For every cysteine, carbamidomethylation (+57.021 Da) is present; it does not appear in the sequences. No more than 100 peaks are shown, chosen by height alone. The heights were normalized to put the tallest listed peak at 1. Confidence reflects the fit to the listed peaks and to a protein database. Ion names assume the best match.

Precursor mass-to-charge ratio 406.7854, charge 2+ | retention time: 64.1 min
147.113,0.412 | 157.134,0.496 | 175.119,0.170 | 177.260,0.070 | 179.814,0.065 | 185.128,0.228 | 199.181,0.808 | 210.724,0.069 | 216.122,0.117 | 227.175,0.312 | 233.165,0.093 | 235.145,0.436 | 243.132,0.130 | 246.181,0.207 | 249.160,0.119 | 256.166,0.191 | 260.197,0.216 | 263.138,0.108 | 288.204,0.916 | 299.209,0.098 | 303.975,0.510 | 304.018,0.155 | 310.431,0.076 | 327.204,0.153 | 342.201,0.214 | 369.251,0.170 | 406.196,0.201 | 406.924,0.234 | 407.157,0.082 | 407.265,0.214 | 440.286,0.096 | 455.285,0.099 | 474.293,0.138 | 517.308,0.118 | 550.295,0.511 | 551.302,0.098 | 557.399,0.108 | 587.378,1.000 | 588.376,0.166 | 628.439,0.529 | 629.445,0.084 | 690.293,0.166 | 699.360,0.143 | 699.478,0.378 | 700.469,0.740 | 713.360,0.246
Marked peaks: 147.113 [y1]; 157.134 [a2]; 185.128 [b2]; 256.166 [b3]; 260.197 [y2]; 299.209 [a4]; 327.204 [b4]; 369.251 [int(AAII)]; 440.286 [b5]; 557.399 [y5]; 628.439 [y6]; 629.445 [y6 isotope]; 699.478 [y7]
Assignment: LAAAIILK (prob. 98%)
Chemical formula: C39H73N9O9 | Error: +3.8 ppm | Share of listed intensity explained: 27% | Bonds covered: 7 of 7 | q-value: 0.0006 | Precursor neutral mass: 811.556 Da

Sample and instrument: Source organism: Bos taurus. Experimental condition: material: testes parenchyma. For digestion, trypsin was used. Note that the data were acquired on Q Exactive with HCD fragmentation.